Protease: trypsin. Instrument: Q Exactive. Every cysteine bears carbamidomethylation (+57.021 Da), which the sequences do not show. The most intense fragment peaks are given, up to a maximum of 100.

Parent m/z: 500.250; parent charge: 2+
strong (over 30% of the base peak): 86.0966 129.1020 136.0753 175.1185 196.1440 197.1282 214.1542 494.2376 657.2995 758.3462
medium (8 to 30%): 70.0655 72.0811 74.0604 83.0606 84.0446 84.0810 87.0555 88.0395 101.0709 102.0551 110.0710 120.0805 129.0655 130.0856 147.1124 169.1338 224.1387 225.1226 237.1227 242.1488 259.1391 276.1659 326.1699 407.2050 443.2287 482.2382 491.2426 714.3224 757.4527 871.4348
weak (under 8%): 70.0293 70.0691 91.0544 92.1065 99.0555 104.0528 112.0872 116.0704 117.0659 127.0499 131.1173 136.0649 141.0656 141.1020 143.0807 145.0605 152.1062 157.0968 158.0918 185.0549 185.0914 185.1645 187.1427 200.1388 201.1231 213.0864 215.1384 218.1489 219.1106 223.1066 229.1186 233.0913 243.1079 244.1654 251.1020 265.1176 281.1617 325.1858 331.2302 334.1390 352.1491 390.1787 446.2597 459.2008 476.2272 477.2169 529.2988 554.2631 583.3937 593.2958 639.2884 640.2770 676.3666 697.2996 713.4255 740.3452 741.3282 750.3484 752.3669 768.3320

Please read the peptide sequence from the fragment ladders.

Precursor neutral mass is 998.485 Da (m/z 500.250, charge state 2+).

y series, read from the C-terminus, beginning at water plus a proton (19.018):
y1 175.1185: +156.1007 = R
y2 276.1659: +101.0474 = T
y3 407.2050: +131.0391 = M
y4 494.2376: +87.0326 = S
y5 657.2995: +163.0619 = Y
y6 758.3462: +101.0467 = T
y7 871.4348: +113.0886 = L/I
Last y -> MH+ (whole peptide): 128.06 = Q

The b series goes from the N-terminus, and its starting value is a proton (1.007):
b2 242.1488: +241.1415 = a gap that fits L/I + Q (order open)
b? 593.2958: +351.1470 = a gap that this step does not resolve
Last b -> MH+ - H2O (whole peptide): 388.19 = a gap that this step does not resolve

It matches QLTYSMTR, which is 998.486 Da by calculation. Caveat: nothing in these steps tells L from I.

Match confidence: 99%
Assigned peaks: 74.0604: immonium T, 84.0446: immonium Q-NH3, 86.0966: immonium L/I, 101.0709: a1+, 104.0528: immonium M, 112.0872: immonium R-NH3, 136.0753: immonium Y, 158.0918: y1-NH3+, 175.1185: y1+, 187.1427: int. LT-CO, 197.1282: int. LT-H2O, 214.1542: a2+, 215.1384: int. LT, 223.1066: int. YS-CO, 224.1387: b2-H2O+, 225.1226: b2-NH3+, 233.0913: int. YS-H2O, 237.1227: int. TY-CO, 242.1488: b2+, 251.1020: int. YS, 259.1391: y2-NH3+, 265.1176: int. TY, 276.1659: y2+, 325.1858: b3-H2O+, 326.1699: b3-NH3+, 334.1390: int. TYS-H2O, 352.1491: int. TYS, 390.1787: y3-NH3+, 407.2050: y3+, 476.2272: y4-H2O+, 477.2169: y4-NH3+, 491.2426: precursor-H2O++, 494.2376: y4+, 593.2958: b5+, 639.2884: y5-H2O+, 640.2770: y5-NH3+, 657.2995: y5+, 740.3452: y6-H2O+, 741.3282: y6-NH3+, 758.3462: y6+, 871.4348: y7+